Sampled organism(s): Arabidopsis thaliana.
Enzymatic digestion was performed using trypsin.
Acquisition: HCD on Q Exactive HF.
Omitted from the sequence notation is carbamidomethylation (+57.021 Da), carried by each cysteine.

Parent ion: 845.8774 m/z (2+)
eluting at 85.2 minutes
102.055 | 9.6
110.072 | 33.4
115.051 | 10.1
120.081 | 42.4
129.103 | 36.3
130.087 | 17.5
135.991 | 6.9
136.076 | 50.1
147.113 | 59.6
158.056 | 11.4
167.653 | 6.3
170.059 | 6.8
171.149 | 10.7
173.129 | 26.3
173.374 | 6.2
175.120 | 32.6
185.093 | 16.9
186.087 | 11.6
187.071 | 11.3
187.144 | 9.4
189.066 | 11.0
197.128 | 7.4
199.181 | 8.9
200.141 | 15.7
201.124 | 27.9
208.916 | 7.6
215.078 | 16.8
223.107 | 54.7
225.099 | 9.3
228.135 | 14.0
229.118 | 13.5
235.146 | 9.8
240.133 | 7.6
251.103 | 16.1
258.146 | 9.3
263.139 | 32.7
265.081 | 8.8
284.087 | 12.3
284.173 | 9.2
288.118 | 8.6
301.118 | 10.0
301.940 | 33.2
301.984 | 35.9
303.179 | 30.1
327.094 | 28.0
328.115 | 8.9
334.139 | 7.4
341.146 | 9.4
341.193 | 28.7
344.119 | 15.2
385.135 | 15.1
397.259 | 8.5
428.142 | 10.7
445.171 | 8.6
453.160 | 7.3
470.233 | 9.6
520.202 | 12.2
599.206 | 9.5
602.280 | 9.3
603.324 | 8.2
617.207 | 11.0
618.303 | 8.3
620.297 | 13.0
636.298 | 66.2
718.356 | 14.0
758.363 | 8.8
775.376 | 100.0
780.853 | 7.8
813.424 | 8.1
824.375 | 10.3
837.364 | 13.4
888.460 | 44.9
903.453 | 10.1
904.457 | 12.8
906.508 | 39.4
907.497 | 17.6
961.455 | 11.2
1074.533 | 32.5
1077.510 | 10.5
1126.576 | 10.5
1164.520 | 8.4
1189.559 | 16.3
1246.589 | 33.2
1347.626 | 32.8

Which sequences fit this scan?
1. [+43.0058]-NGETGDWIGTFEGHK	0.85
2. none of these	0.15

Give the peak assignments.
775.38 y7, 147.11 y1, 888.46 y8, 120.08 imm F, 129.10 y1-H2O, 110.07 imm H, 1246.59 y11, 1347.63 y12, 1074.53 y9, 341.19 y3, 327.09 b3-NH3, 130.09 y1-NH3, 215.08 b2, 1189.56 y10, 344.12 b3, 718.36 y6, 837.36 p-NH3(2+), 158.06 b1, 617.21 b6, 428.14 b4-NH3, 102.06 imm E, 470.23 y4, 599.21 b6-H2O, 284.17 y2, 288.12 internal-GET, 445.17 b4, 334.14 internal-FEG